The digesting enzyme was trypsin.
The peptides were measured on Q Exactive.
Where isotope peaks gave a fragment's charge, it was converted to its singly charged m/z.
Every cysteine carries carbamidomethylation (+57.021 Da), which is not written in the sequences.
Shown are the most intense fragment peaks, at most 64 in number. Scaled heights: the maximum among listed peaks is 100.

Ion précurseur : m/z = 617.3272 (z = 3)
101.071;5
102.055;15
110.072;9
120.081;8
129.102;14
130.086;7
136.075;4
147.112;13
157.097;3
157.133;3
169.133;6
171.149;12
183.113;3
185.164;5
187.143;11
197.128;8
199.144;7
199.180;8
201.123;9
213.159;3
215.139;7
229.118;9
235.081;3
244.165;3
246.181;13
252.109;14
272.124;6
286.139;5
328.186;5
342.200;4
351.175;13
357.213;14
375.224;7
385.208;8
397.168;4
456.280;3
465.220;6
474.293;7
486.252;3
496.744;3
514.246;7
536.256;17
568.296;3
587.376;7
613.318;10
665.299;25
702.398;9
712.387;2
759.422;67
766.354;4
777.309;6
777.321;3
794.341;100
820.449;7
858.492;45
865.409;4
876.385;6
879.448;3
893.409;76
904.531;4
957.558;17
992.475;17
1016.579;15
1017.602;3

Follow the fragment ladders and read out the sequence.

The precursor is at m/z 617.3272, its charge is 3+, and its neutral mass is 1848.960 Da.

The y series goes from the C-terminus, and its starting value is water plus a proton (19.018):
y1 147.112: +128.094 = K
y2 246.181: +99.069 = V
y3 375.224: +129.043 = E
y4 474.293: +99.069 = V
y5 587.376: +113.083 = L/I
y6 702.398: +115.022 = D
y7 759.422: +57.024 = G
y8 858.492: +99.070 = V
y9 957.558: +99.066 = V
Delta mass, final y ion to intact peptide (MH+): 892.41 = an unresolved gap

b series, N-terminal residue first, counted from a proton (1.007):
b2 252.109: +251.102 = a gap consistent with H + N
b3 351.175: +99.066 = V
b4 465.220: +114.045 = N
b5 536.256: +71.036 = A
b6 665.299: +129.043 = E
b7 794.341: +129.042 = E
b8 893.409: +99.068 = V
b9 992.475: +99.066 = V

Putting the steps together: (251.102 Da)VNAEEVVVGDLVEVK. This is not a full sequence. L is written for L/I.

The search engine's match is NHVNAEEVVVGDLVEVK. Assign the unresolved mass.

NH accounts for the 251.102 gap (calc. 251.102).
Its calculated mass is 1848.958 Da, and the precursor gives 1848.960.

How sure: 99%
Labelled peaks: [(102.055, "imm E"), (110.072, "imm H"), (129.102, "y1-H2O"), (130.086, "y1-NH3"), (147.112, "y1"), (157.097, "int VG"), (171.149, "int VV-CO"), (185.164, "int LV-CO"), (199.144, "int VV"), (201.123, "int EV-CO"), (213.159, "int LV"), (229.118, "int EV"), (235.081, "b2-NH3"), (246.181, "y2"), (252.109, "b2"), (272.124, "int VGD"), (286.139, "int GDL"), (328.186, "int EVV"), (342.200, "int LVE"), (351.175, "b3"), (357.213, "y3-H2O"), (375.224, "y3"), (385.208, "int VGDL"), (456.280, "y4-H2O"), (465.220, "b4"), (474.293, "y4"), (496.744, "b9²⁺"), (536.256, "b5"), (587.376, "y5"), (665.299, "b6"), (702.398, "y6"), (759.422, "y7"), (777.321, "b7-NH3"), (794.341, "b7"), (858.492, "y8"), (865.409, "a8"), (876.385, "b8-NH3"), (893.409, "b8"), (957.558, "y9"), (992.475, "b9")]